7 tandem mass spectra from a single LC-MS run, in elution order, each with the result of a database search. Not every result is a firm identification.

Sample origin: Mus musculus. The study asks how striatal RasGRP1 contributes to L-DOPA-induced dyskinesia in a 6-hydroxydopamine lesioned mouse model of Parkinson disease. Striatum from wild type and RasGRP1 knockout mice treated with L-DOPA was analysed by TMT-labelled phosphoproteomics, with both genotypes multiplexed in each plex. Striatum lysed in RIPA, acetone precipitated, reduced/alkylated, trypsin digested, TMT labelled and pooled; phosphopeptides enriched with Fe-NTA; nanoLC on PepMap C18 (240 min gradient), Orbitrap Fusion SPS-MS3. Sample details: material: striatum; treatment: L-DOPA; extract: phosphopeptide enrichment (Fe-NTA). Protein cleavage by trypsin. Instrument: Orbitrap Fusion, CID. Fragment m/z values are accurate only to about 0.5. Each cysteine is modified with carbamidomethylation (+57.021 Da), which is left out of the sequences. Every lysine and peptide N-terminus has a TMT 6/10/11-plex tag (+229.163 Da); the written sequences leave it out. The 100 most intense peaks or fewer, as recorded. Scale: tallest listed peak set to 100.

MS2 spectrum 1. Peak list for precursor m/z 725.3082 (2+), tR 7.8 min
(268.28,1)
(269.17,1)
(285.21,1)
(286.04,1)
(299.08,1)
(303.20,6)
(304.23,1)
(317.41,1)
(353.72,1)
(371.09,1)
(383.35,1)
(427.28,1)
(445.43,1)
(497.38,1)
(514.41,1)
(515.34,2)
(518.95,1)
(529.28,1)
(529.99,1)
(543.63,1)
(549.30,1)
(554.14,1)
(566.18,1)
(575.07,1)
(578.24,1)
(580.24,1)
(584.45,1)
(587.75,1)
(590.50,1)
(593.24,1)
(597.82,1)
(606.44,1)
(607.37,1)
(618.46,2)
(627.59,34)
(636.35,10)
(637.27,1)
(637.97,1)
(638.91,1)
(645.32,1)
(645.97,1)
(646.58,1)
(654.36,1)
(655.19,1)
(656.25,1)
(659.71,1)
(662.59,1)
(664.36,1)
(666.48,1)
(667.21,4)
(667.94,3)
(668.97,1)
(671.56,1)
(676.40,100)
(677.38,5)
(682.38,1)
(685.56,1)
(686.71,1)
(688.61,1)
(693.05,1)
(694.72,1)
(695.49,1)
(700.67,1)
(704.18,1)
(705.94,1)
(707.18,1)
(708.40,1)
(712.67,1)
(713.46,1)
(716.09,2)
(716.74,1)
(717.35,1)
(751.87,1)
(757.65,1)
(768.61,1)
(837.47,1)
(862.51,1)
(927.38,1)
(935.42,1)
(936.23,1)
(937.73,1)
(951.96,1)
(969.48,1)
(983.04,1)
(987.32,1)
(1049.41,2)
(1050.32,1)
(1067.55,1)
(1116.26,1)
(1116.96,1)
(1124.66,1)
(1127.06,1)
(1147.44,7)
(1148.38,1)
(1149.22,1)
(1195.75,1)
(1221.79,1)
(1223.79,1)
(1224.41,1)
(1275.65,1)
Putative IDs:
  SQS[+79.9663]RS[+79.9663]PDQR	40%
  S[+79.9663]QSRS[+79.9663]PDQR	40%
  S[+79.9663]QS[+79.9663]RSPDQR	5%
Protein: Tight junction protein 1 (Tjp1, P39447)
Protein's organism: Mus musculus
Peak annotations for the first candidate: 676.40 prec-H3PO4++, 1147.44 b7, 303.20 y2, 1049.41 b7-H3PO4, 1148.38 b7 M+1, 1050.32 b7-H3PO4 M+1

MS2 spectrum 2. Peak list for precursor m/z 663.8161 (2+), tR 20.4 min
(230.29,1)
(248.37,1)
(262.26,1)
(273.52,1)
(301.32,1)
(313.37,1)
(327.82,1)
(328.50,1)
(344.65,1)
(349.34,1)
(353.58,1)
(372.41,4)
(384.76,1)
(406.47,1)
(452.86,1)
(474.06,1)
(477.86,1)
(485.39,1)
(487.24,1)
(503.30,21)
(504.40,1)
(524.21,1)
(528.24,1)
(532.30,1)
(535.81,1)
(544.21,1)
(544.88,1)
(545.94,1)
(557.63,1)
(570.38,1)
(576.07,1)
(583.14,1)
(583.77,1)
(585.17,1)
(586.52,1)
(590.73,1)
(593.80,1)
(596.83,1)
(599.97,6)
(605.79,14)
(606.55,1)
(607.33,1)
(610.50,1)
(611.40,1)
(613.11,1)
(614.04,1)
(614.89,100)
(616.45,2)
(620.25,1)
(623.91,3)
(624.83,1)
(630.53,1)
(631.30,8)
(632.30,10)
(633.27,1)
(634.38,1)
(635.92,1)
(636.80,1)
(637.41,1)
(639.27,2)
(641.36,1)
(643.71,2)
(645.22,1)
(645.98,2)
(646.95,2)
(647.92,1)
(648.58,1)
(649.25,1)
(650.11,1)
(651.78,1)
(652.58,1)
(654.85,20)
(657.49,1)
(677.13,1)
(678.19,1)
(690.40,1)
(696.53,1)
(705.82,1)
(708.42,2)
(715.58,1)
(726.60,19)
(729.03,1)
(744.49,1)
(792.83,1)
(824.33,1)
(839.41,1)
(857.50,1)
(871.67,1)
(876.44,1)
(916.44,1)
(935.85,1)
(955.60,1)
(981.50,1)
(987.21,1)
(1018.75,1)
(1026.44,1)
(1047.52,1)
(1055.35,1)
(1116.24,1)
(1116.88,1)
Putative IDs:
  AAPTSS[+79.9663]PGSSR	45%
  AAPTS[+79.9663]SPGSSR	10%
Peak annotations for the first candidate: 614.89 prec-H3PO4++, 503.30 y5, 654.85 prec-H2O++, 726.60 b6-H3PO4, 372.41 b2, 639.27 b5-H2O, 504.40 y5 M+1

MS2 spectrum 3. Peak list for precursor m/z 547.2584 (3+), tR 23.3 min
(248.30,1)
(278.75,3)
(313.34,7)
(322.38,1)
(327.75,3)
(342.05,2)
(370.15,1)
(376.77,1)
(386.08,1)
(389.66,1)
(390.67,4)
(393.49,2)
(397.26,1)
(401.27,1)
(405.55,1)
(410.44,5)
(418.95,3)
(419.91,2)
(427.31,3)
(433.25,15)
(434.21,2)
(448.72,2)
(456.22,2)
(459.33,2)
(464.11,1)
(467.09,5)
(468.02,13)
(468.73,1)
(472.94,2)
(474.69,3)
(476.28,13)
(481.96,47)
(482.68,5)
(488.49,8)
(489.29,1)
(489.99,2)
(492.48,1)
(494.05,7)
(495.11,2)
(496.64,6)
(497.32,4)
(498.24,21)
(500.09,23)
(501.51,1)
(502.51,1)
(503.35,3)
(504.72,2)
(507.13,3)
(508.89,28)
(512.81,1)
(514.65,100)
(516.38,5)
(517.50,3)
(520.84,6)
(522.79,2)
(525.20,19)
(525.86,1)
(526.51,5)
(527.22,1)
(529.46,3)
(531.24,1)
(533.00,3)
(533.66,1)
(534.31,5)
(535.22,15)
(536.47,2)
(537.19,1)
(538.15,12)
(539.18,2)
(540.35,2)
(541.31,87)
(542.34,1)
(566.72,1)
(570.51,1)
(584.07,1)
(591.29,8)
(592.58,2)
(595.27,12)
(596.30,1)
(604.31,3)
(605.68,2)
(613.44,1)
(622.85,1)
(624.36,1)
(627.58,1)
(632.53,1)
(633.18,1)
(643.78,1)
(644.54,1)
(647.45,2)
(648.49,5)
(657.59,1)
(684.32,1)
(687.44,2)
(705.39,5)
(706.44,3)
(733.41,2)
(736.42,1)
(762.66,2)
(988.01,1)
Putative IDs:
  RTS[+79.9663]S[+79.9663]GGGGGTGK	50%
  RT[+79.9663]SS[+79.9663]GGGGGTGK	45%
  RT[+79.9663]S[+79.9663]SGGGGGTGK	5%
Protein: ERC protein 2 (Erc2, Q6PH08)
Protein's organism: Mus musculus
Peak annotations for the first candidate: 514.65 prec-H3PO4+++, 541.31 prec-H2O+++, 525.20 b8++, 433.25 y2, 468.02 b6++, 476.28 b8-H3PO4++, 595.27 b10-H2O++, 591.29 y4, 496.64 b7++, 534.31 y3, 705.39 y6, 410.44 y8++, 648.49 y5, 390.67 b5-H3PO4++, 604.31 b10++, 706.44 y6 M+1, 278.75 b3-H3PO4++, 434.21 y2 M+1

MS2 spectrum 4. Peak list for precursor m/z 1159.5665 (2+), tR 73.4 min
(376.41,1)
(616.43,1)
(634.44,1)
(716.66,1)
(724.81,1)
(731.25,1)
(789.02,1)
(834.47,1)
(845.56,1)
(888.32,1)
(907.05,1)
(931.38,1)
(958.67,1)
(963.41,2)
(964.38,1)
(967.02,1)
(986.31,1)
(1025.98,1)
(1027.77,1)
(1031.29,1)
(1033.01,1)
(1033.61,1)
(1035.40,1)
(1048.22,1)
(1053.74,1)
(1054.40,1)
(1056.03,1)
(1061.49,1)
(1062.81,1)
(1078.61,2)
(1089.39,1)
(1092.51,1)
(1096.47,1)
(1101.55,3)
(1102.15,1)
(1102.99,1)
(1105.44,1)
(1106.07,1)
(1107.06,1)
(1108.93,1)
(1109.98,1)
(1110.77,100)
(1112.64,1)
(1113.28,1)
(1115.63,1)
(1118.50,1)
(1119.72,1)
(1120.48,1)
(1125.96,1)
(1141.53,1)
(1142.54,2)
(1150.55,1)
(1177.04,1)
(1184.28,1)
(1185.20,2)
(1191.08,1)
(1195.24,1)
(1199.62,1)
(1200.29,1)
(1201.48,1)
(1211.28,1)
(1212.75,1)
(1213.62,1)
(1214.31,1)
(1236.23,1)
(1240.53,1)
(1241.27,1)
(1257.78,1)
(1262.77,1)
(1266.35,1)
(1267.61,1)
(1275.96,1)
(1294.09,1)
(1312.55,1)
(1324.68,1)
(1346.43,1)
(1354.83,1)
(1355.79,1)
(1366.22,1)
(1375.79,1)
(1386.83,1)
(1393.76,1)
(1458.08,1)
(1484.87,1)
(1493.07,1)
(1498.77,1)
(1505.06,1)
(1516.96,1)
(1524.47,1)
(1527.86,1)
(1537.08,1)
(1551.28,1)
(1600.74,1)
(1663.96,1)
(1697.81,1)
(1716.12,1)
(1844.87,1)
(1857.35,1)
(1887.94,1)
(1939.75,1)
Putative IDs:
  EKEIS[+79.9663]DDEAEEEK	90%
Formula: C86[13C]12H160N18[15N]3O40P
Precursor mass error: +0.1 ppm
Bond coverage: 1 of 12
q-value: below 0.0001
Protein: Heat shock protein HSP 90-beta (Hsp90ab1, P11499)
Protein's organism: Mus musculus
Peak annotations: 1110.77 prec-H3PO4++, 963.41 y6, 1027.77 b5-H3PO4, 964.38 y6 M+1

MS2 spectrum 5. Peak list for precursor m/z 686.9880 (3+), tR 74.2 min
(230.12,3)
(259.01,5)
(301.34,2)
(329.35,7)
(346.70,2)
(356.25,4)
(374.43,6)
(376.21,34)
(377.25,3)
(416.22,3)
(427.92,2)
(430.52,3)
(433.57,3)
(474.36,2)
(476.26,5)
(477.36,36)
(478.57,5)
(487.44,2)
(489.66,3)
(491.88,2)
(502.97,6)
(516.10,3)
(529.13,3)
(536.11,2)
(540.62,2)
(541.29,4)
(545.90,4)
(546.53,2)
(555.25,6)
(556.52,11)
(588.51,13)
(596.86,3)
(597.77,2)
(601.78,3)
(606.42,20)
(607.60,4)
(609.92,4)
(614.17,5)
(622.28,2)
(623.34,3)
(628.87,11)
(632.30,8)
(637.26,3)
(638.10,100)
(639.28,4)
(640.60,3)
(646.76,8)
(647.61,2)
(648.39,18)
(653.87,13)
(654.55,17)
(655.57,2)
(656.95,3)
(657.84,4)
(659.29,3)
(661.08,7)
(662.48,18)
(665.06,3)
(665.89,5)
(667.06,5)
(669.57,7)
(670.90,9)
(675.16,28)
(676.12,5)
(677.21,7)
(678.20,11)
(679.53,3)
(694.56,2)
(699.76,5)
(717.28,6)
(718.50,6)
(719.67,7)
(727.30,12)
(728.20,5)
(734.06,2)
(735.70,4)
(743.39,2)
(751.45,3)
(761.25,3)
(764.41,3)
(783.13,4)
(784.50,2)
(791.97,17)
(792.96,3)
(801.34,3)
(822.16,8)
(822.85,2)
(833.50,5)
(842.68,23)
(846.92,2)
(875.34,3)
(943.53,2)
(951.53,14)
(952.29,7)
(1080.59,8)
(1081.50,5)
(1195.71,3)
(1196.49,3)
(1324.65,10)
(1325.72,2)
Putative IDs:
  VTGS[+79.9663]PAEEDEEETK	95%
Formula: C77[13C]8H138N17[15N]2O37P
Precursor mass error: -1.3 ppm
Bond coverage: 9 of 13
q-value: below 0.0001
Protein: Coilin (Coil, Q5SU73)
Protein's organism: Mus musculus
Peak annotations: 477.36 y2, 376.21 y1, 842.68 b13++, 606.42 y3, 791.97 b12++, 951.53 b7, 588.51 y3-H2O, 653.87 b10-H2O++, 727.30 b11++, 678.20 b11-H3PO4++, 556.52 b4-H3PO4, 1324.65 b10, 1080.59 b8, 329.35 b1, 1081.50 b8 M+1, 607.60 y3 M+1, 751.45 b5, 377.25 y1 M+1, 301.34 a1, 487.44 b3, 1325.72 b10 M+1

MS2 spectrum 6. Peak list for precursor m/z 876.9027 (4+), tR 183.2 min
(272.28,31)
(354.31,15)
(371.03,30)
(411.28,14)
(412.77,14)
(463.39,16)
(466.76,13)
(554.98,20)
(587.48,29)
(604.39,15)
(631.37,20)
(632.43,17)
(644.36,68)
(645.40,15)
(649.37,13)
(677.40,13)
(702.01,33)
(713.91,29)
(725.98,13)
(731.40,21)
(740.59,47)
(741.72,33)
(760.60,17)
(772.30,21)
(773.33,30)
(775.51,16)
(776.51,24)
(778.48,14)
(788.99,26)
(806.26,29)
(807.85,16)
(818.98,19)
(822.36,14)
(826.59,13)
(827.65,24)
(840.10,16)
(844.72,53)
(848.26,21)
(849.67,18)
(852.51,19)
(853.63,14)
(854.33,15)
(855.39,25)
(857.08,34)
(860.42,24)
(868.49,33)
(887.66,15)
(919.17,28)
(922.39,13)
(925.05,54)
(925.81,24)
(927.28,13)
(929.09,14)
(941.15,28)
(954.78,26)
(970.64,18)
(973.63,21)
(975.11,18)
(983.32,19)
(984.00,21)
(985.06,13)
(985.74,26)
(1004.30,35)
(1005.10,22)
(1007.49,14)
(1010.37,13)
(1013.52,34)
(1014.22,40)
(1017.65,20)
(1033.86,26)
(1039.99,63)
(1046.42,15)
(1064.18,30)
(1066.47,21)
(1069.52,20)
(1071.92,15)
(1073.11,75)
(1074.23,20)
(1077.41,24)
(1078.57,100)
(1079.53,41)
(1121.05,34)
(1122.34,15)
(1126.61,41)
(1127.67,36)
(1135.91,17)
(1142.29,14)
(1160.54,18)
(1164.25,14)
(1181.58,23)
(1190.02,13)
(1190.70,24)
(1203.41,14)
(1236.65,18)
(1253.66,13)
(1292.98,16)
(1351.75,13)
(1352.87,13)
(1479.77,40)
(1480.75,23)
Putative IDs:
  SGAWFFGSGPQQPS[+79.9663]QDGTLSDTATGAGSEVPR	60%
  SGAWFFGSGPQQPSQDGT[+79.9663]LSDTATGAGSEVPR	15%
  SGAWFFGSGPQQPSQDGTLS[+79.9663]DTATGAGSEVPR	10%
Peak annotations for the first candidate: 1073.11 b18++, 644.36 y6, 1126.61 b9, 1479.77 b12, 1127.67 b9 M+1, 1013.52 y20++, 272.28 y2, 1064.18 b18-H2O++, 587.48 y5, 1077.41 y21++, 1480.75 b12 M+1, 973.63 b17-H3PO4++, 772.30 y8, 1069.52 b8, 631.37 b4, 852.51 prec-H3PO4++++, 1160.54 y12, 645.40 y6 M+1, 778.48 b5, 1164.25 b20-H2O++, 1352.87 b11 M+1, 1190.02 y23++, 1351.75 b11

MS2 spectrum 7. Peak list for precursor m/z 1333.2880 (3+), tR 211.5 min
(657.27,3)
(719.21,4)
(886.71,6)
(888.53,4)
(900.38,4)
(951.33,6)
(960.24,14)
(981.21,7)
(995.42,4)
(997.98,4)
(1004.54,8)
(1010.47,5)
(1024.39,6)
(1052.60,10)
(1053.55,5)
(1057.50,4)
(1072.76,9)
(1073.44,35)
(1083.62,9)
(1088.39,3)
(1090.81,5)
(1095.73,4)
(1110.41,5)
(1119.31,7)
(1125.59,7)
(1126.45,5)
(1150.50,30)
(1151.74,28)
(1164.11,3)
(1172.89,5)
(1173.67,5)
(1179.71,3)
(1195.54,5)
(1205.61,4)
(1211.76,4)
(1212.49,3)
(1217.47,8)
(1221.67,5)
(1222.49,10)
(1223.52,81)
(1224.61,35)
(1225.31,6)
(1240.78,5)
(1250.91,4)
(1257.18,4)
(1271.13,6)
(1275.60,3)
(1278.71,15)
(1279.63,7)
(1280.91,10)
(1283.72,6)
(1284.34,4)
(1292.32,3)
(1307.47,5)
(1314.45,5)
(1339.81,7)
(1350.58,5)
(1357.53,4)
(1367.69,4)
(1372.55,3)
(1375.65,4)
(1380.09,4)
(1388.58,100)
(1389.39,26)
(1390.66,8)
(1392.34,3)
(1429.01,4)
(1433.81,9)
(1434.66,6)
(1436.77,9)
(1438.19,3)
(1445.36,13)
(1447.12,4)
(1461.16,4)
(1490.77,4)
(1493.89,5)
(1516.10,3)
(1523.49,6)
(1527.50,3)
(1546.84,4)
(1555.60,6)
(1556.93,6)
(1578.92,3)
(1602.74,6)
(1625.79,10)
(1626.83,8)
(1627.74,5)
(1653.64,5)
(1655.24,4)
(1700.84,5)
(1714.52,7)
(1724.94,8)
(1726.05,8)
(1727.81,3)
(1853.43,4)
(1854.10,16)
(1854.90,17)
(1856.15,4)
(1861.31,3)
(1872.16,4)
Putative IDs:
  EGS[+79.9663]LGDELLPLGYAEPEPQEGASAGAPS[+79.9663]PTLELASR	80%
  EGS[+79.9663]LGDELLPLGYAEPEPQEGASAGAPSPT[+79.9663]LELASR	5%
Protein: BTB/POZ domain-containing protein KCTD12 (Kctd12, Q6WVG3)
Protein's organism: Mus musculus
Peak annotations for the first candidate: 1388.58 y27++, 1223.52 b9, 1073.44 y21++, 1224.61 b9 M+1, 1150.50 y10, 1854.90 b15 M+1, 1854.10 b15, 1278.71 y12, 960.24 y19++, 1052.60 y10-H3PO4, 1436.77 y14, 1433.81 b11, 1726.05 b14 M+1, 1217.47 b20++, 1724.94 b14, 1279.63 y12 M+1, 1125.59 b9-H3PO4, 886.71 y8, 1434.66 b11 M+1, 1126.45 b9-H3PO4 M+1, 1221.67 y11, 1546.84 y16-H2O